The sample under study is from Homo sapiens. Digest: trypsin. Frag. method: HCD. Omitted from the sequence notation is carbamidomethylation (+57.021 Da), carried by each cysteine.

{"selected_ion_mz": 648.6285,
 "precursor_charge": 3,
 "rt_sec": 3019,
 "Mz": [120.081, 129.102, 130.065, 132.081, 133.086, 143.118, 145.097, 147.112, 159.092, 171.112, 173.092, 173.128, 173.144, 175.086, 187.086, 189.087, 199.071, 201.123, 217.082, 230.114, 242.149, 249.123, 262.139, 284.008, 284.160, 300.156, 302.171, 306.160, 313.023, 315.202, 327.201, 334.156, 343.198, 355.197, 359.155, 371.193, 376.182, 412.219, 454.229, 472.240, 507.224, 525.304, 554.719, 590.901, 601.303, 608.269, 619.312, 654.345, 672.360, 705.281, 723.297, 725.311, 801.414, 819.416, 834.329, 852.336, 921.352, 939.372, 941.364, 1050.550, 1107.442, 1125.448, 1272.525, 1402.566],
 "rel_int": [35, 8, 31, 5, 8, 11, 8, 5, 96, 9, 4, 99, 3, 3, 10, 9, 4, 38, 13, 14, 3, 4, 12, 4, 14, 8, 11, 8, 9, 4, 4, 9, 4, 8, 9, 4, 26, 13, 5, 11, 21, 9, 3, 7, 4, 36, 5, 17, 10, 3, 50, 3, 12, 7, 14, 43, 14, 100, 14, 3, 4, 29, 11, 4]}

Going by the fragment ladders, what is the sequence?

Since the precursor at m/z 648.6285 has charge 3+, its neutral mass is 1942.864 Da.

From the C-terminus, the y series, with water plus one proton (19.018) as its origin:
y1 147.112: +128.094 = K
y2 262.139: +115.027 = D
y3 376.182: +114.043 = N
y4 507.224: +131.042 = M
y5 608.269: +101.045 = T
y6 723.297: +115.028 = D
y7 852.336: +129.039 = E
y8 939.372: +87.036 = S
y9 1125.448: +186.076 = W
y10 1272.525: +147.077 = F
What remains between the final y ion and the whole peptide (MH+)? 671.35 = a stretch of undetermined residues

The b-ion series, read from the N-terminus, with a start of 1.007 (one proton):
b2 201.123: +200.116 = a gap, perhaps L/I + S, or T + V
b3 302.171: +101.048 = T
b ion 672.360: +370.189 = a stretch of undetermined residues
b ion 819.416: +147.056 = F

Combined: (200.116 Da)T(370.189 Da)FWSEDTMNDK. These steps give only the mass of each gap.

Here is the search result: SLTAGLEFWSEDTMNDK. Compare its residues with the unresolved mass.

The gap of 200.116 is SL, calculated 200.116.
The gap of 370.189 is AGLE, calculated 370.185.
The peptide's calculated mass is 1942.862 Da.

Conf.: 99%
Ions assigned: 147.112 = y1; 262.139 = y2; 376.182 = y3; 507.224 = y4; 608.269 = y5; 723.297 = y6; 852.336 = y7; 939.372 = y8; 1125.448 = y9; 1272.525 = y10; 201.123 = b2; 302.171 = b3; 672.360 = b7; 819.416 = b8; 129.102 = y1-18; 359.155 = y3-17; 705.281 = y6-18; 834.329 = y7-18; 921.352 = y8-18; 1107.442 = y9-18; 554.719 = y9-17(2+); 284.160 = b3-18; 355.197 = b4-18; 412.219 = b5-18; 525.304 = b6-18; 654.345 = b7-18; 801.414 = b8-18; 173.128 = a2; 143.118 = internal GL-28; 145.097 = internal TA-28; 171.112 = internal GL; 173.092 = internal TA; 189.087 = internal SE-28; 199.071 = internal SE-18; 217.082 = internal SE; 230.114 = internal TAG; 242.149 = internal AGL; 300.156 = internal GLE; 306.160 = internal FW-28; 334.156 = internal FW; 343.198 = internal LTAG; 371.193 = internal AGLE; 120.081 = F immonium; 159.092 = W immonium